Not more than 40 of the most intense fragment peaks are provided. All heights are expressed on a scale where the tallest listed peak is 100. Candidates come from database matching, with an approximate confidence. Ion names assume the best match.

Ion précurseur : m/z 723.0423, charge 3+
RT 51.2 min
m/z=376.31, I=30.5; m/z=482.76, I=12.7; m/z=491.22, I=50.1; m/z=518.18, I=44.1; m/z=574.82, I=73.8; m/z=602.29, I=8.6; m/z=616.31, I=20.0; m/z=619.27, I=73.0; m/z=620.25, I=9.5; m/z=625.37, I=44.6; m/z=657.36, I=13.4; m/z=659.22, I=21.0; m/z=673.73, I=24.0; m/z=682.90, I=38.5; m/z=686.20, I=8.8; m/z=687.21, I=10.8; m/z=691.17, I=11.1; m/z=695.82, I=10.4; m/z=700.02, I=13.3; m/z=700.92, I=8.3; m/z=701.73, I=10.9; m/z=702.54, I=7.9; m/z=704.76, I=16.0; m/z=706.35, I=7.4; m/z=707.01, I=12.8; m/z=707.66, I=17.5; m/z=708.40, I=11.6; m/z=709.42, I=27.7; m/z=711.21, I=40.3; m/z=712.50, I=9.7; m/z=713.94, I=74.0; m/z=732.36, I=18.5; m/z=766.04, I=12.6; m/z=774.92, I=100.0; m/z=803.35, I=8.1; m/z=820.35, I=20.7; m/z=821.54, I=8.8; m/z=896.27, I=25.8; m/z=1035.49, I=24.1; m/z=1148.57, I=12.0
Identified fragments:
- b12++, 774.92
- b8++, 574.82
- y3, 619.27
- y2, 491.22
- b9++, 625.37
- b7++, 518.18
- y11++, 711.21
- b10++, 682.90
- y1, 376.31
- b11-H2O++, 709.42
- b7, 1035.49
- b10-H2O++, 673.73
- b9-H2O++, 616.31
- y4, 732.36
- b6++, 482.76
- b12-H2O++, 766.04
- b8, 1148.57
- y3 13C, 620.25
- y9++ or y3-NH3, 602.29
- y5, 803.35
Sequence: [+229.1629]-QQEMM[+15.9949]AALTDAIQDK[+229.1629]
Chance of being right: 0.50
Alternative assignments: [+229.1629]-QQEM[+15.9949]MAALTDAIQDK[+229.1629], probability 0.45

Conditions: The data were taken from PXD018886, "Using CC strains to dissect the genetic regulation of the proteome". The sample is from Mus musculus. Proteolysis: trypsin. Fragment spectra were generated by CID and measured on Orbitrap Fusion Lumos. Fragment masses are of low resolution, good to about 0.5 m/z.